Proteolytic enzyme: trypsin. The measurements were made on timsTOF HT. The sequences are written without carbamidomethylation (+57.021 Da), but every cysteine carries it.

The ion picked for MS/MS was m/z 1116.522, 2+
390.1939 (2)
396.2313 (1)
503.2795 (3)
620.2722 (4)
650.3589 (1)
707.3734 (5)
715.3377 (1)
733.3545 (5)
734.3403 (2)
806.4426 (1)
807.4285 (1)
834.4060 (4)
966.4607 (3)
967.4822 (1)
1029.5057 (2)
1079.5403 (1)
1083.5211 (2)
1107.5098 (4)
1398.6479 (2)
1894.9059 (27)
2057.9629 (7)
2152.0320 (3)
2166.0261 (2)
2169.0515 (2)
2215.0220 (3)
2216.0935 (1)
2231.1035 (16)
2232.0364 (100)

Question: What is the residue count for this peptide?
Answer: Length: 21 residues.

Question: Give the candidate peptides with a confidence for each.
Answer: SSYPGQITGN[+0.9840]M[+15.9949]ICVGFLEGGK, very likely, 95%

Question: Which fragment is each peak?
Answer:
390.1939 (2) [y4]
396.2313 (1) [none]
503.2795 (3) [y5]
620.2722 (4) [b6]
650.3589 (1) [y6]
707.3734 (5) [y7]
715.3377 (1) [b7-H2O]
733.3545 (5) [b7]
734.3403 (2) [none]
806.4426 (1) [y8]
807.4285 (1) [none]
834.4060 (4) [b8]
966.4607 (3) [y9]
967.4822 (1) [none]
1029.5057 (2) [y19(2+)]
1079.5403 (1) [y10]
1083.5211 (2) [none]
1107.5098 (4) [precursor-H2O(2+)]
1398.6479 (2) [y13]
1894.9059 (27) [y18]
2057.9629 (7) [y19]
2152.0320 (3) [none]
2166.0261 (2) [none]
2169.0515 (2) [none]
2215.0220 (3) [none]
2216.0935 (1) [none]
2231.1035 (16) [none]
2232.0364 (100) [precursor]

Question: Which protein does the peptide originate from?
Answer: Trypsin (P00761, Sus scrofa), residues 158 to 178.

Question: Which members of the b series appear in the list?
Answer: b6, b7 and b8.